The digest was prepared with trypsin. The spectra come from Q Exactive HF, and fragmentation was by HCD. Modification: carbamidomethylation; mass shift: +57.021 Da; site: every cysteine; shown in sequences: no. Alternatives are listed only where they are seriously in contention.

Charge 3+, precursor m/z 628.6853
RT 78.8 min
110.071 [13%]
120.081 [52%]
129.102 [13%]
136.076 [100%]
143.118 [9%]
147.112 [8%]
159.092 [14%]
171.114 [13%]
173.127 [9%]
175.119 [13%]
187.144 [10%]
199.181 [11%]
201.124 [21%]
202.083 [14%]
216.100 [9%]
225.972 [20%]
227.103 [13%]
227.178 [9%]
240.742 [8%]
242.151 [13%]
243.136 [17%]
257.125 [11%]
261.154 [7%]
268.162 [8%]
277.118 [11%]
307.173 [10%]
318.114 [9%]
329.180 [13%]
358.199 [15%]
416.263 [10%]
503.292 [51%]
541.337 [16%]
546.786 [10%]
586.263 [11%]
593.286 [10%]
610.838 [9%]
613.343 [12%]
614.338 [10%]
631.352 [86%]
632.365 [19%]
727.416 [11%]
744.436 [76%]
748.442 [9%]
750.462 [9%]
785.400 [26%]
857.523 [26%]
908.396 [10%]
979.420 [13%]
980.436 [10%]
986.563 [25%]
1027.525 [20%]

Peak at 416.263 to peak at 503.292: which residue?
Gap: 87.029 | Match: serine (S) | Residue mass: 87.032

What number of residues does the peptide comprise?
Its length is 16 residues.

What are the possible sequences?
1) LSQLVDEIEILQSQLR [99%]

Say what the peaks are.
  175.119 y1
  416.263 y3
  503.292 y4
  631.352 y5
  744.436 y6
  857.523 y7
  986.563 y8
  201.124 b2
  329.180 b3
  541.337 b5
  785.400 b7
  1027.525 b9
  613.343 y5-H2O
  614.338 y5-NH3
  307.173 y5-H2O^2
  727.416 y6-NH3
  173.127 a2
  216.100 int. SQ
  242.151 int. QL
  243.136 int. EI

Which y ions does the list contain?
y1, y3, y4, y5, y6, y7 and y8.